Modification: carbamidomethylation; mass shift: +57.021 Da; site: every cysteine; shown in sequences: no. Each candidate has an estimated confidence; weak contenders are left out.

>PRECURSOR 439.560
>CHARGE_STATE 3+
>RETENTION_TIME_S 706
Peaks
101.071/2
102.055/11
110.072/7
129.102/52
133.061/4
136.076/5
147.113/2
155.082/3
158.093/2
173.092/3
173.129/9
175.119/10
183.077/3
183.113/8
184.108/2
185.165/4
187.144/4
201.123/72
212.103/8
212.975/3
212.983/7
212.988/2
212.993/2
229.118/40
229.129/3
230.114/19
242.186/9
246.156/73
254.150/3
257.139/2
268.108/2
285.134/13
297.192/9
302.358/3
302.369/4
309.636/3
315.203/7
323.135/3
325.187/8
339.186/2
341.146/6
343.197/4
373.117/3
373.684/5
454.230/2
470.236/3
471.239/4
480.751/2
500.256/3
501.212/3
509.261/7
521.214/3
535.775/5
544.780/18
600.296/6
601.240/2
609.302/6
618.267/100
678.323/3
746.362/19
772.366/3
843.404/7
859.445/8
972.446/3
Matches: {"VEAGTLKPCDAR": "99%"}
Modifications: only the fixed ones; Molecular formula: C54H93N17O19S; Intensity explained: 68%; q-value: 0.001; From protein: Large ribosomal subunit protein bL35 (rpmI, Q5X1H5); Measured neutral mass: 1315.658 Da; Residues the ladder does not order: C9-D10
Assigned peaks:
  618.267 y5
  246.156 y2
  201.123 a2
  229.118 b2
  230.114 internal AGT
  746.362 y6
  544.780 y10^2
  102.055 imm(E)
  175.119 y1
  242.186 internal LK
  212.103 internal AGT-H2O
  859.445 y7
  509.261 y9^2
  609.302 y11^2
  600.296 y11-H2O^2
  373.684 y6^2
  535.775 y10-H2O^2
  343.197 internal AGTL
  500.256 y9-H2O^2
  501.212 internal KPCD
  309.636 y5^2
  521.214 y4
  470.236 b9-NH3^2
  373.117 internal PCD
  229.129 y2-NH3
  480.751 y8^2
  601.240 y5-NH3
  158.093 y1-NH3

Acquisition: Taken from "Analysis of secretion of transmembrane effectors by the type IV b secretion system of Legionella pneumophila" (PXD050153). Organism of origin: Legionella pneumophila. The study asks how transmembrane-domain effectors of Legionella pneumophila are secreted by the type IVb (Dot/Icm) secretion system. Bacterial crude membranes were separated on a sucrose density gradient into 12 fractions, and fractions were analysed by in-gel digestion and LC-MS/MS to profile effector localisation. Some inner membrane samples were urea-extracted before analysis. The protein sample was treated with trypsin for digestion. Instrument: Q Exactive (fragmentation by HCD).